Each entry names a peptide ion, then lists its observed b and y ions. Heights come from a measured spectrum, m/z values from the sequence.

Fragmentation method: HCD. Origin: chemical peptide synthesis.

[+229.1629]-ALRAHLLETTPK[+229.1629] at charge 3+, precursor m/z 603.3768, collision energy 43
[
473.328|100.0 [y2]
376.276|41.0 [y1]
389.748|35.0 [b5²⁺]
301.207|22.0 [b1]
446.290|19.0 [b6²⁺]
414.291|18.0 [b2]
502.832|16.0 [b7²⁺]
567.353|16.0 [b8²⁺]
285.700|15.0 [b3²⁺]
675.424|10.0 [y4]
778.489|10.0 [b5]
237.168|8.0 [y2²⁺]
570.393|8.0 [b3]
574.376|7.0 [y3]
804.466|7.0 [y5]
1133.699|6.0 [b8]
641.430|5.0 [b4]
917.551|5.0 [y6]
891.573|4.0 [b6]
]

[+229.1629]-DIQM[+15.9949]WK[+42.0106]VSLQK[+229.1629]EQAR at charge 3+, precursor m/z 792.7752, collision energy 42
[
345.197|100.0 [b1]
586.340|65.0 [b3]
458.281|45.0 [b2]
175.119|37.0 [y1]
1188.690|25.0 [y8]
374.215|22.0 [y3]
644.383|12.0 [y9²⁺]
1287.758|12.0 [y9]
594.849|10.0 [y8²⁺]
1101.658|10.0 [y7]
503.257|9.0 [y4]
729.435|9.0 [y10²⁺]
733.375|9.0 [b4]
822.475|9.0 [y11²⁺]
988.574|9.0 [y6]
246.156|8.0 [y2]
551.333|8.0 [y7²⁺]
1457.864|8.0 [y10]
545.284|7.0 [b6²⁺]
860.515|7.0 [y5]
494.790|4.0 [y6²⁺]
1643.943|3.0 [y11]
]

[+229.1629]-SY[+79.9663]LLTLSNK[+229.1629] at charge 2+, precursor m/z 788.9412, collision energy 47
[
317.202|100.0 [b1]
560.232|65.0 [b2]
673.316|64.0 [b3]
376.276|46.0 [y1]
577.351|39.0 [y3]
786.400|37.0 [b4]
490.319|27.0 [y2]
690.435|18.0 [y4]
791.482|15.0 [y5]
887.448|4.0 [b5]
904.567|3.0 [y6]
1017.651|2.0 [y7]
]

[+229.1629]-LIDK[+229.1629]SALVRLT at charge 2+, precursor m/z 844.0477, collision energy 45
[
343.254|100.0 [b1]
571.365|90.0 [b3]
543.850|55.0 [b6²⁺]
456.338|37.0 [b2]
600.392|30.0 [b7²⁺]
508.331|27.0 [b5²⁺]
1116.730|24.0 [y8]
1015.655|17.0 [b5]
488.319|13.0 [y4]
389.251|9.0 [y3]
558.869|9.0 [y8²⁺]
649.926|9.0 [b8²⁺]
672.440|9.0 [y6]
759.472|8.0 [y7]
1086.692|6.0 [b6]
301.205|4.0 [y5²⁺]
727.977|4.0 [b9²⁺]
1231.757|4.0 [y9]
233.150|3.0 [y2]
120.066|2.0 [y1]
]

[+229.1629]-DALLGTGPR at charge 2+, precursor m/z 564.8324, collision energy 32
[
784.468|100.0 [y8]
529.318|84.0 [b3]
345.197|80.0 [b1]
642.402|71.0 [b4]
857.493|62.0 [b7]
800.472|53.0 [b6]
699.424|52.0 [b5]
416.234|43.0 [b2]
600.346|32.0 [y6]
487.262|29.0 [y5]
713.430|28.0 [y7]
175.119|26.0 [y1]
329.193|15.0 [y3]
954.546|14.0 [b8]
272.172|12.0 [y2]
430.241|8.0 [y4]
]

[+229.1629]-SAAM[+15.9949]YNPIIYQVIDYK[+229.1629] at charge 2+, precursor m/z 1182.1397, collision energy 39
[
539.339|100.0 [y2]
459.276|49.0 [b3]
376.276|33.0 [y1]
388.239|31.0 [b2]
654.366|29.0 [y3]
883.418|25.0 [b6]
767.450|23.0 [y4]
317.202|18.0 [b1]
1157.640|18.0 [y7]
606.312|17.0 [b4]
866.518|14.0 [y5]
769.375|9.0 [b5]
1480.861|9.0 [y10]
994.577|8.0 [y6]
1270.724|8.0 [y8]
1093.555|6.0 [b8]
980.471|3.0 [b7]
1206.639|3.0 [b9]
1383.808|2.0 [y9]
1594.904|2.0 [y11]
]

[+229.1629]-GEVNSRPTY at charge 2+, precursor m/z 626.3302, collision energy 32
[
436.743|100.0 [b6²⁺]
380.182|42.8 [y3]
629.346|33.3 [b4]
416.234|28.6 [b2]
515.303|23.8 [b3]
535.793|19.0 [b8²⁺]
716.378|19.0 [b5]
836.426|19.0 [y7]
283.129|9.5 [y2]
287.192|4.8 [b1]
623.315|4.8 [y5]
737.358|4.8 [y6]
872.479|4.8 [b6]
]